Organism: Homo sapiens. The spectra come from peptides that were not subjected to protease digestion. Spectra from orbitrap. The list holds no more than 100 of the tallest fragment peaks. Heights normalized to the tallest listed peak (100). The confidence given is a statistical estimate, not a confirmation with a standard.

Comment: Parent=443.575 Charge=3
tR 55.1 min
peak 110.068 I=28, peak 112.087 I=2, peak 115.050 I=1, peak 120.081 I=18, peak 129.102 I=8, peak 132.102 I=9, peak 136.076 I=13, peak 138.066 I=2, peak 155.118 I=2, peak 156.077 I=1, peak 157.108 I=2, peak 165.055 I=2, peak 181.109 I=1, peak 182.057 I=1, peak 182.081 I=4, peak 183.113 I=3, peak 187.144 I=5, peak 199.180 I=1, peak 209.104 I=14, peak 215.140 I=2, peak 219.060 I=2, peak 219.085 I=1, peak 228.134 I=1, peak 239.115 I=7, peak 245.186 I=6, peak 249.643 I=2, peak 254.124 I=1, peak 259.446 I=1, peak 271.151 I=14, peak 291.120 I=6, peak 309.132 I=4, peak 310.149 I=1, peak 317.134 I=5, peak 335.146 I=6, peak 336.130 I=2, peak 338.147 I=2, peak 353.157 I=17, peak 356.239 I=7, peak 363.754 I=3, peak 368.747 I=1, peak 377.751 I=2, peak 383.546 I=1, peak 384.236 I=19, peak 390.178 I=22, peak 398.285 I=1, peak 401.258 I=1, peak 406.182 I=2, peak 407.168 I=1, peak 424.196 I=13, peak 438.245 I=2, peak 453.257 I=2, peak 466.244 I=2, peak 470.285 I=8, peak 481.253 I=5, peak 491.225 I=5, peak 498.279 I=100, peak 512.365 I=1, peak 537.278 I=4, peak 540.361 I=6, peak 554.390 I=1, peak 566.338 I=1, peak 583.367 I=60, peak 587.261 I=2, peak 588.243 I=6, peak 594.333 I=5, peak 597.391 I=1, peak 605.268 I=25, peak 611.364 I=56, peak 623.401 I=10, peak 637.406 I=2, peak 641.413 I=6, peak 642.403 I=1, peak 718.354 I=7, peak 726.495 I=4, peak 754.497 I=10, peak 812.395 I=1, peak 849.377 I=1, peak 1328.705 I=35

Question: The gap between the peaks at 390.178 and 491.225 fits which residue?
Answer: For a gap of 101.047, the match is threonine (T), with residue mass 101.048.

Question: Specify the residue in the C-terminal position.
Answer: Tyrosine, written Y.

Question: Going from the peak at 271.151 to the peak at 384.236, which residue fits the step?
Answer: Taking the difference yields 113.085, in agreement with leucine or isoleucine (L/I), residue mass 113.084.

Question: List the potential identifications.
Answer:
#1 RNLNIINTHAY (0.99)

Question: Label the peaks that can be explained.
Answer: imm(R-NH3) (112.087), imm(Y) (136.076), internal HA-CO (181.109), y1+ (182.081), internal HA (209.104), internal NL (228.134), internal TH (239.115), b4++ (249.643), b2-NH3+ (254.124), b2+ (271.151), internal THA (310.149), internal NTH-H2O (335.146), internal NTH (353.157), a3+ (356.239), b3+ (384.236), y3+ (390.178), internal NTHA (424.196), internal INTH (466.244), a4+ (470.285), b4-NH3+ (481.253), y4+ (491.225), b4+ (498.279), a5+ (583.367), y5-H2O+ (587.261), y5-NH3+ (588.243), b5-NH3+ (594.333), y5+ (605.268), b5+ (611.364), y6+ (718.354), parent+ (1328.705)